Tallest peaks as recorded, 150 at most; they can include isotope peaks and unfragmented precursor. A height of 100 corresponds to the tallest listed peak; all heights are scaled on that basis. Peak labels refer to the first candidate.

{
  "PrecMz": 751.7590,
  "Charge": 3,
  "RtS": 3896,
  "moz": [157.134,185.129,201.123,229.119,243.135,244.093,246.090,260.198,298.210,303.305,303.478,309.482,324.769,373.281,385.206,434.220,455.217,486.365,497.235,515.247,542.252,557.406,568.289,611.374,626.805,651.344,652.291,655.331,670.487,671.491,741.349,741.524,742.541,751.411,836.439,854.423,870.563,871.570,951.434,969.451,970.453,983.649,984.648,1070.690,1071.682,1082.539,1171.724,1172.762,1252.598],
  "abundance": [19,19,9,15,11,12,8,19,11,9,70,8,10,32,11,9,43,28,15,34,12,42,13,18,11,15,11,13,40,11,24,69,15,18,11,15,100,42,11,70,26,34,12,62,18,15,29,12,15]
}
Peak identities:
| m/z | ion |
|---|---|
| 870.563 | y8 |
| 969.451 | b9 |
| 741.524 | y7 |
| 1070.690 | y10 |
| 455.217 | int PELD |
| 871.570 | y8 isotope |
| 557.406 | y5 |
| 670.487 | y6 |
| 515.247 | b5 |
| 983.649 | y9 |
| 373.281 | y3 |
| 1171.724 | y11 |
| 486.365 | y4 |
| 970.453 | b9 isotope |
| 741.349 | b7 |
| 260.198 | y2 |
| 157.134 | a2 |
| 185.129 | b2 |
| 854.423 | b8 |
| 1252.598 | b12-18 |
| 497.235 | b5-18 |
| 1082.539 | b10 |
| 229.119 | int LD |
| 984.648 | y9 isotope |
| 244.093 | int DQ |
| 243.135 | int EL |
| 385.206 | int EALA |
| 951.434 | b9-18 |
| 671.491 | y6 isotope |
| 201.123 | int SL |
ID: LADQSPELDLTSLEALAILLK (almost certain)
Mods: none
Molecular formula: C101H173N23O34
Calculated mass: 2252.2515 Da
Precursor error: +1.6 ppm
Explained intensity: 75%
Backbone bonds with an ion: 15 of 20
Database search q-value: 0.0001
From protein: Phospholipase A2 activating protein homolog (Plap, Q9GUB1)
Species: Drosophila melanogaster
Precursor neutral mass: 2252.255 Da

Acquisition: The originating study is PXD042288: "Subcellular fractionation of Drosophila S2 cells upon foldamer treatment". The sample analysed here came from Drosophila melanogaster. Experimental condition: material: cultured cells; medium: Schneider's Drosophila medium; time: 48 h. Cleaved with trypsin. MS/MS on Q Exactive HF, fragmentation by HCD.